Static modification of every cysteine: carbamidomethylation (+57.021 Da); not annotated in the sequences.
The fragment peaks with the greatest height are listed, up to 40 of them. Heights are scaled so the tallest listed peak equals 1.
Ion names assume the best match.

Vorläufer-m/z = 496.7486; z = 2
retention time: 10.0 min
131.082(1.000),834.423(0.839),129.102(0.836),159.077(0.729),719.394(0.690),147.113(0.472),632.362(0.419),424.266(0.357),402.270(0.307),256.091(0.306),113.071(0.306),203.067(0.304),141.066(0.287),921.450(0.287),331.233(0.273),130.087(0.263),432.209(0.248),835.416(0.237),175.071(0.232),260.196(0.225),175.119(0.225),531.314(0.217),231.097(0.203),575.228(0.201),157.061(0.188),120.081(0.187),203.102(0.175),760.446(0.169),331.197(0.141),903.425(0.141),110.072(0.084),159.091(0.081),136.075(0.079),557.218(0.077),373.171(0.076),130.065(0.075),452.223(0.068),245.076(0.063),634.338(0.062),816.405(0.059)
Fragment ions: 129.102 y1-H2O; 130.087 y1-NH3; 131.082 a2; 141.066 b2-H2O; 147.113 y1; 159.077 b2; 175.071 internal SD-CO; 203.067 internal SD; 203.102 internal TE-CO; 231.097 internal TE; 256.091 b3-H2O; 260.196 y2; 331.233 y3; 373.171 internal TEAA; 402.270 y4; 452.223 y9-H2O^2+; 531.314 y5; 632.362 y6; 719.394 y7; 816.405 y8-H2O; 834.423 y8; 921.450 y9
Top hit: ASDSTEAALK (prob. 99%)
Mods: none; Formula: C40H69N11O18; Theoretical neutral mass: 991.4822 Da; Mass error: +0.4 ppm; Share of listed intensity explained: 74%; Protein's organism: Homo sapiens

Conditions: Sample species: Homo sapiens. Enzyme used for proteolysis: trypsin. Fragmentation = HCD.